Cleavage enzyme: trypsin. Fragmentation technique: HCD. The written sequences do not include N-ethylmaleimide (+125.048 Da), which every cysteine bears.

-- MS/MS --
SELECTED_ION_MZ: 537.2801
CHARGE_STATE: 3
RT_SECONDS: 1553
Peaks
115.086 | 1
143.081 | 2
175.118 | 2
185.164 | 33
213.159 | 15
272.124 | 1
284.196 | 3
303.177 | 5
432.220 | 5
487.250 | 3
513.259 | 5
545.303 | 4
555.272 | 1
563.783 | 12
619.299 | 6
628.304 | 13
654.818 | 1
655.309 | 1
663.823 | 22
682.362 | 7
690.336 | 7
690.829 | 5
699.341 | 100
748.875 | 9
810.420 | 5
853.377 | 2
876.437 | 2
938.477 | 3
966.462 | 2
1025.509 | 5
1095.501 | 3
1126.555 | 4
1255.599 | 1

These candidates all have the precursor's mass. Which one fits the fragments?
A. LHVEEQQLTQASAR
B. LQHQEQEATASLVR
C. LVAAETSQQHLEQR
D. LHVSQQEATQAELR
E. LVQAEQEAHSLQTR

Final answer: C, LVAAETSQQHLEQR. The counts of b and y ions that match are 2 for A, 2 for B, 18 for C, 2 for D and 4 for E.

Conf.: very high
Interpreted peaks: internal AA-CO 115.086, internal AA 143.081, y1+ 175.118, a2+ 185.164, b2+ 213.159, internal AAE 272.124, b3+ 284.196, y2+ 303.177, y3+ 432.220, y8++ 513.259, y4+ 545.303, y9-NH3++ 555.272, y9++ 563.783, y10-H2O++ 619.299, y10++ 628.304, y11-H2O++ 654.818, y11-NH3++ 655.309, y11++ 663.823, y5+ 682.362, y12-H2O++ 690.336, y12-NH3++ 690.829, y12++ 699.341, y13++ 748.875, y6+ 810.420, y7+ 938.477, y8+ 1025.509, y9+ 1126.555, y10+ 1255.599